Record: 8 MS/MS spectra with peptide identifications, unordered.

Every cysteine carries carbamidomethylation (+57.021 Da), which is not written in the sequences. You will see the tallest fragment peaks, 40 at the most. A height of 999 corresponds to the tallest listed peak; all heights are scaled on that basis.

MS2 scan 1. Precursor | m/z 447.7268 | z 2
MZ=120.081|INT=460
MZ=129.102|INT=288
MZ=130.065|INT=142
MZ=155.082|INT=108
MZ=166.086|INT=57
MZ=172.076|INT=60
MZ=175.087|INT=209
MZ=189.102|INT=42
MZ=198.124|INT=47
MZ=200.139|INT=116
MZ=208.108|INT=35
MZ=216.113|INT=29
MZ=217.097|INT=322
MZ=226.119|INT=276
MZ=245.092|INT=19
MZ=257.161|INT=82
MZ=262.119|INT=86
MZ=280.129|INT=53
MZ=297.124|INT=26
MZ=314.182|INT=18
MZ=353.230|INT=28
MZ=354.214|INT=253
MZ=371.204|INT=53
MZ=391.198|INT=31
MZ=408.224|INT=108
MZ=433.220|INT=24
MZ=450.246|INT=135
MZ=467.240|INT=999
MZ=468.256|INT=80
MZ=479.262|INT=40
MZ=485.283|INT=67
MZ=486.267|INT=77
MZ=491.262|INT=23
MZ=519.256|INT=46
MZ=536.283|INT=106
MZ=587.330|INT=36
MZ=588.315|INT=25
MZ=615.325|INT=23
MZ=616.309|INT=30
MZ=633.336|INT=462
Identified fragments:
166.086  y1 +F
280.129  y2 +N
408.224  y3 +K
479.262  y4 +A
536.283  y5 +G
633.336  y6 +P
262.119  b2 +NF
615.325  b6
391.198  y3-17
519.256  y5-17
616.309  y6-17
245.092  b2-17
587.330  a6
226.119  internal PGA
257.161  internal GAK
314.182  internal AKN
354.214  internal PGAK
371.204  internal GAKN
468.256  internal PGAKN
120.081  imm(F)
Interpretation: NFPGAKNF (near certain, 99%)
Mods: none | Calculated monoisotopic mass: 893.4396 Da | Protein's organism: Caenorhabditis elegans | Neutral mass: 893.439 Da

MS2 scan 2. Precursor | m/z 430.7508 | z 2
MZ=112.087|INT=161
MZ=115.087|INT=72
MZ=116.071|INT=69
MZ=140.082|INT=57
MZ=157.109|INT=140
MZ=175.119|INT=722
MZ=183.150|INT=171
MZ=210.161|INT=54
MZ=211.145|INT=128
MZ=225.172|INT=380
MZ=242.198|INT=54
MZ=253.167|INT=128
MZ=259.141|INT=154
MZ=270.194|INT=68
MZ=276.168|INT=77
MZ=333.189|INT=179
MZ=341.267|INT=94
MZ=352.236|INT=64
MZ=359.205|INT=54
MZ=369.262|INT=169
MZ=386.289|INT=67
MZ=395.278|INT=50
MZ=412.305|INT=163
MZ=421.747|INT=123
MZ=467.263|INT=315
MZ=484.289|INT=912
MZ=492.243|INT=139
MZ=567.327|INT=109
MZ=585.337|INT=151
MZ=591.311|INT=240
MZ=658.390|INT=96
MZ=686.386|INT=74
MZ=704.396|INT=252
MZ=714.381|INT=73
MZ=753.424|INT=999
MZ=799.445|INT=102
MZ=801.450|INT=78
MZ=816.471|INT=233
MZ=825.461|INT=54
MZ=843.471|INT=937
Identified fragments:
175.119  y1 +R
276.168  y2 +T
492.243  y4 +DT
591.311  y5 +V
704.396  y6 +L
270.194  b2 +RL
369.262  b3 +V
484.289  b4 +D
585.337  b5 +T
686.386  b6 +T
157.109  y1-18
259.141  y2-17
359.205  y3-18
253.167  b2-17
352.236  b3-17
467.263  b4-17
567.327  b5-18
242.198  a2
341.267  a3
658.390  a6
421.747  prec-18^2+
112.087  imm(R-17)
Interpretation: RLVDTTR (very likely, 90%)
Mods: none | Calculated monoisotopic mass: 859.4876 Da | Neutral mass: 859.487 Da

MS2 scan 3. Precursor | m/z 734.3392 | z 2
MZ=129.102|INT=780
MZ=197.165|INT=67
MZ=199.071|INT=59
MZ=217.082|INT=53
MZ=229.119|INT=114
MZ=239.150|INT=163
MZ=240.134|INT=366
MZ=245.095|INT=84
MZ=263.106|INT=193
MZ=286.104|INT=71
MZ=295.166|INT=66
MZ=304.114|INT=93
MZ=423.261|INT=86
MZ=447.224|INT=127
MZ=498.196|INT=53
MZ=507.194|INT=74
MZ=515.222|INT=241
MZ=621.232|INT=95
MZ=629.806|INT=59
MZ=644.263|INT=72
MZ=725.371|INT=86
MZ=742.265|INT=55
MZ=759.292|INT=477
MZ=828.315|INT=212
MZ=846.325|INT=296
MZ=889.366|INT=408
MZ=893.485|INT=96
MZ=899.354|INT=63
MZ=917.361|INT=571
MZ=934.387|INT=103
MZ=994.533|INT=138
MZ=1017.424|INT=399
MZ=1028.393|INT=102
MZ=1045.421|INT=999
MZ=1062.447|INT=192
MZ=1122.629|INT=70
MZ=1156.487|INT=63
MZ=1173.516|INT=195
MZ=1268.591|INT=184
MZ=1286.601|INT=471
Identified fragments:
295.166  y2 +LY
423.261  y3 +K
515.222  b4
644.263  b5 +E
759.292  b6 +D
846.325  b7 +S
917.361  b8 +A
1045.421  b9 +Q
1173.516  b10 +K
1286.601  b11 +L
498.196  b4-17
742.265  b6-17
828.315  b7-18
899.354  b8-18
1028.393  b9-17
1156.487  b10-17
1268.591  b11-18
889.366  a8
1017.424  a9
Interpretation: RNEDEDSAQKLY (near certain, 99%)
Mods: none | Calculated monoisotopic mass: 1466.6638 Da | Protein's organism: Caenorhabditis elegans | Neutral mass: 1466.664 Da

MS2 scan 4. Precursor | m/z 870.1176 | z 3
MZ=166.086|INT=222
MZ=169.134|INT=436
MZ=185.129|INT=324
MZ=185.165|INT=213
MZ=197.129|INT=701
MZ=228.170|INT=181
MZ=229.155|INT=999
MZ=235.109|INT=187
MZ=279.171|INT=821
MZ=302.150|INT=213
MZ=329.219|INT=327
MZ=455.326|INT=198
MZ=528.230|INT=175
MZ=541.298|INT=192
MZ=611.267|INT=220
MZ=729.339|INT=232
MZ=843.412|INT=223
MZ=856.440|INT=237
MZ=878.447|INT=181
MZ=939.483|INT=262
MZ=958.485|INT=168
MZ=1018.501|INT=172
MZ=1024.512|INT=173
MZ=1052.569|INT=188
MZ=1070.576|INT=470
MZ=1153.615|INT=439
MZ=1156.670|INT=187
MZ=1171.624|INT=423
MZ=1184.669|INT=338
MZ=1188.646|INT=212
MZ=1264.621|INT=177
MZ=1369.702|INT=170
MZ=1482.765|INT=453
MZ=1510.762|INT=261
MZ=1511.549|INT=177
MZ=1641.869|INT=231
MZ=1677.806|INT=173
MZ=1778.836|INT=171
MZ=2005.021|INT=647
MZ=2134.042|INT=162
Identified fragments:
166.086  y1 +F
279.171  y2 +L
228.170  b2 +KV
329.219  b3 +T
541.298  b5 +PD
856.440  b8 +SID
1070.576  b10 +TI
1171.624  b11 +T
1641.869  b15
2005.021  b18 +FTD
2134.042  b19 +E
939.483  b9-18
1052.569  b10-18
1153.615  b11-18
169.134  internal PV-28
197.129  internal PV
528.230  internal PDSID
Interpretation: KVTPDSIDTITKVQDFTDEPVLF (near certain, 99%)
Mods: none | Calculated monoisotopic mass: 2607.3320 Da | Protein's organism: Caenorhabditis elegans | Neutral mass: 2607.331 Da

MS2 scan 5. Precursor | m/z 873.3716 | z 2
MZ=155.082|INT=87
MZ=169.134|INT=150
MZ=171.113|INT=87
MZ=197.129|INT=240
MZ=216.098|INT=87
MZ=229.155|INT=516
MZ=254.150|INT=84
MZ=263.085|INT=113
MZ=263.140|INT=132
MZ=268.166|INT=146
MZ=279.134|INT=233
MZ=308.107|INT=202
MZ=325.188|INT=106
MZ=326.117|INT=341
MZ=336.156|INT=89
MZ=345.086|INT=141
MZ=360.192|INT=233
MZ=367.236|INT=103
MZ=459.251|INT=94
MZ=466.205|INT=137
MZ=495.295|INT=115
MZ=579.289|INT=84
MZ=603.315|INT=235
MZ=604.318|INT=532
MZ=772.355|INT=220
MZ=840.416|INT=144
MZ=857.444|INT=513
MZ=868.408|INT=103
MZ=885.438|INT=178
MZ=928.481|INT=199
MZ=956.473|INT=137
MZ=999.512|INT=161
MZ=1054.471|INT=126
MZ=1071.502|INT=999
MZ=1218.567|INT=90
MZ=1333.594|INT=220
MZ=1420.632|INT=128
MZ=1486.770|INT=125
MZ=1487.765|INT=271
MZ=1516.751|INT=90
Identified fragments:
326.117  y2 +CF
772.355  b7
885.438  b8 +I
956.473  b9 +A
1071.502  b10 +D
1218.567  b11 +F
1333.594  b12 +N[+0.9840]
1420.632  b13 +S
308.107  y2-18
868.408  b8-17
1054.471  b10-17
857.444  a8
928.481  a9
Interpretation: RACVNNGIADFN[+0.9840]SCF (very likely, 90%)
Mods: deamidation on N12 | Calculated monoisotopic mass: 1744.7297 Da | Protein's organism: Caenorhabditis elegans | Neutral mass: 1744.729 Da

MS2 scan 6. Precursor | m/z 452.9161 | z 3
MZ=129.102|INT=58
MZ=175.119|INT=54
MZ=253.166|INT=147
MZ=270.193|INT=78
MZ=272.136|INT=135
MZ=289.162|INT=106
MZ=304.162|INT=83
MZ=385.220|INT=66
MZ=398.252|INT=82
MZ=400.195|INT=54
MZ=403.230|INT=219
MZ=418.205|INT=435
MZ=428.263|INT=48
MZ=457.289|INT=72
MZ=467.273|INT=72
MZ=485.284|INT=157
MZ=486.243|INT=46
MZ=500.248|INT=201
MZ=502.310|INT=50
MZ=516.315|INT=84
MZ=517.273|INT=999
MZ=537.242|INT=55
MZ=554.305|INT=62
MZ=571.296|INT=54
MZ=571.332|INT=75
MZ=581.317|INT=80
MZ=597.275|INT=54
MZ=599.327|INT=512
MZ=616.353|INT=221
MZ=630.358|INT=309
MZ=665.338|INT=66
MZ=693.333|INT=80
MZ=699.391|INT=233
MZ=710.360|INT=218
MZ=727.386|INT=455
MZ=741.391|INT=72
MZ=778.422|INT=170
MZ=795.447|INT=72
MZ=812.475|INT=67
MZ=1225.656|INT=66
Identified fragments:
289.162  y2 +RN
418.205  y3 +E
517.273  y4 +V
630.358  y5 +L
270.193  b2 +LR
398.252  b3 +Q
485.284  b4 +S
599.327  b5 +N
727.386  b6 +Q
272.136  y2-17
400.195  y3-18
500.248  y4-17
741.391  y6-17
253.166  b2-17
467.273  b4-18
581.317  b5-18
710.360  b6-17
457.289  a4
571.332  a5
699.391  a6
385.220  internal VER
486.243  internal RQSN
Interpretation: LRQSNQLVERN (near certain, 99%)
Mods: none | Calculated monoisotopic mass: 1355.7270 Da | Protein's organism: Caenorhabditis elegans | Neutral mass: 1355.726 Da

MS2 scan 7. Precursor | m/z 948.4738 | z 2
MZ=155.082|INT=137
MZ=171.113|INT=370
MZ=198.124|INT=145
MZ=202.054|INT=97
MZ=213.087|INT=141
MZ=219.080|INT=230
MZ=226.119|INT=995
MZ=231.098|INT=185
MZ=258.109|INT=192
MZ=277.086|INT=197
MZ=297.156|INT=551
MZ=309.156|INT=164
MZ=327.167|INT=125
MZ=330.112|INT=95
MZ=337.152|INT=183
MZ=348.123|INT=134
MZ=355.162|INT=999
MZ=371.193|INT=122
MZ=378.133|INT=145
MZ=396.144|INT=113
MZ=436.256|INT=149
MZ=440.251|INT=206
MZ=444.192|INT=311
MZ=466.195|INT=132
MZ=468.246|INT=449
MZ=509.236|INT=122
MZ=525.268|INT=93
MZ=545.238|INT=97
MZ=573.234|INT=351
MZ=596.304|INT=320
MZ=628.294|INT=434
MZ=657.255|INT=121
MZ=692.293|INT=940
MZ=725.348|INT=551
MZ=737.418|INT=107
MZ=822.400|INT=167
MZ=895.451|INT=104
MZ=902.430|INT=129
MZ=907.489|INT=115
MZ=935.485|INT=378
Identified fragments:
396.144  y3 +M[+15.9949]ET
692.293  y6 +PQA
902.430  y8 +PL
171.113  b2 +AV
737.418  b8
231.098  y2-18
378.133  y3-18
628.294  y6-64
Interpretation: AVVPGAEIQEPLPQAM[+15.9949]ET (very likely, 90%)
Mods: oxidation on M16 | Calculated monoisotopic mass: 1894.9346 Da | Protein's organism: Caenorhabditis elegans | Neutral mass: 1894.933 Da

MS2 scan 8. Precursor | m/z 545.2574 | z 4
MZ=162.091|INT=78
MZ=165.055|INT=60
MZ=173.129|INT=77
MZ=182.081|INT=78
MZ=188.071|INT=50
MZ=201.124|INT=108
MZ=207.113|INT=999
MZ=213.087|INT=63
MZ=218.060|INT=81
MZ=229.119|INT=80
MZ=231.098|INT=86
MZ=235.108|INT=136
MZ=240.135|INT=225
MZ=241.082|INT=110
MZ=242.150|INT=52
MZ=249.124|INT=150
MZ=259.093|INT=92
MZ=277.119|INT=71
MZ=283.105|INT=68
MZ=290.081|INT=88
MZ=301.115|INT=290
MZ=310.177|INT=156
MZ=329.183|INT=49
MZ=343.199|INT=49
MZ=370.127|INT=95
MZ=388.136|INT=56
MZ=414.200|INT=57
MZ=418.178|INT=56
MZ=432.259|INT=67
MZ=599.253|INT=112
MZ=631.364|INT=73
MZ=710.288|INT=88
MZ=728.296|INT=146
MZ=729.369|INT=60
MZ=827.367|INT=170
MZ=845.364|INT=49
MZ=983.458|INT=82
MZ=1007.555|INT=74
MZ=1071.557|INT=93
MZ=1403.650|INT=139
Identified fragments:
182.081  y1 +Y
310.177  y2 +K
599.253  y4 +CE
728.296  y5 +E
827.367  y6 +V
983.458  y8 +GV
729.369  y12^2+
235.108  b2 +SF
710.288  y5-18
207.113  a2
201.124  internal EV-28
229.119  internal EV
231.098  internal EE-28
241.082  internal EE-18
249.124  internal FE-28
259.093  internal EE
277.119  internal FE
290.081  internal EC
370.127  internal EEE-18
388.136  internal EEE
418.178  internal CEK
Interpretation: SFEEEVKAKM[+15.9949]GVVECEKY (very likely, 90%)
Mods: oxidation on M10 | Calculated monoisotopic mass: 2177.0021 Da | Protein's organism: Caenorhabditis elegans | Neutral mass: 2177.000 Da

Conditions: Organism(s): Caenorhabditis elegans. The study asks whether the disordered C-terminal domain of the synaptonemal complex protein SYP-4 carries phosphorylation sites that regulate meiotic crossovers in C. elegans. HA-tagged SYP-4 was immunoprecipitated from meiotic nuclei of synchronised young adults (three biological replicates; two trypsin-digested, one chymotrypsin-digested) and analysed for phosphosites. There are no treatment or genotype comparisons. enzyme=chymotrypsin.